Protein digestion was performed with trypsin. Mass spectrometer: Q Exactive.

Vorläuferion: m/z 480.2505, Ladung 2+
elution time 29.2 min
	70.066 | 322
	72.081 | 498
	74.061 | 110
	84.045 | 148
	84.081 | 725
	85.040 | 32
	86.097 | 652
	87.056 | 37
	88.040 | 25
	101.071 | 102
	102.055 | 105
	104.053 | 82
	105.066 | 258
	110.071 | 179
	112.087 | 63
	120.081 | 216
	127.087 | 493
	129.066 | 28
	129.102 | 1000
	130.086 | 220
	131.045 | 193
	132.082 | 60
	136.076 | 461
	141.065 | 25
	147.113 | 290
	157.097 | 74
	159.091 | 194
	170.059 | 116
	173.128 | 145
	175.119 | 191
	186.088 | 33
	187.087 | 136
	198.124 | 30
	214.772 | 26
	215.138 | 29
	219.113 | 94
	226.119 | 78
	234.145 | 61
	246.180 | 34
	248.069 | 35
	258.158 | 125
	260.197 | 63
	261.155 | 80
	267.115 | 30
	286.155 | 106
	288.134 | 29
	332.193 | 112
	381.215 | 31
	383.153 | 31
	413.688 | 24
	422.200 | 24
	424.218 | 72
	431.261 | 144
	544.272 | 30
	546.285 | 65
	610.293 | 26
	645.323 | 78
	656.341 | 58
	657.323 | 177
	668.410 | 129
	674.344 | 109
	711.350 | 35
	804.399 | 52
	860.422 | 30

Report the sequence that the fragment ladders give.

The precursor ion at m/z 480.2505 carries charge 2+, so its neutral mass is 958.486 Da.

y series from the C-terminal end, starting value H2O + H+ (19.018):
y1 147.113: +128.095 = K
y3 332.193: +185.080 = a mass that would fit A + N, or G + Q
y4 431.261: +99.068 = V
y5 546.285: +115.024 = D
y6 674.344: +128.059 = Q
y7 860.422: +186.078 = W
Difference between MH+ and the last y ion: 99.07 = V

Together the steps give VWQDV<gap 185.080>K, with each open stretch written as its mass.

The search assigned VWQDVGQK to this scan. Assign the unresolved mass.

GQ accounts for the 185.080 gap (calc. 185.080).
Calculated mass 958.487 Da; observed 958.486 Da.

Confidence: confident, 99%
Peak annotations: 72.081 -> Imm-V, 84.045 -> Imm-Q-NH3, 84.081 -> Imm-K-NH3, 88.040 -> Imm-D, 101.071 -> Imm-Q, 129.102 -> y1-H2O+, 130.086 -> y1-NH3+, 147.113 -> y1+, 159.091 -> Imm-W, 258.158 -> a2+, 286.155 -> b2+, 332.193 -> y3+, 422.200 -> y7-NH3++, 431.261 -> y4+, 546.285 -> y5+, 610.293 -> b5-H2O+, 656.341 -> y6-H2O+, 657.323 -> y6-NH3+, 674.344 -> y6+, 860.422 -> y7+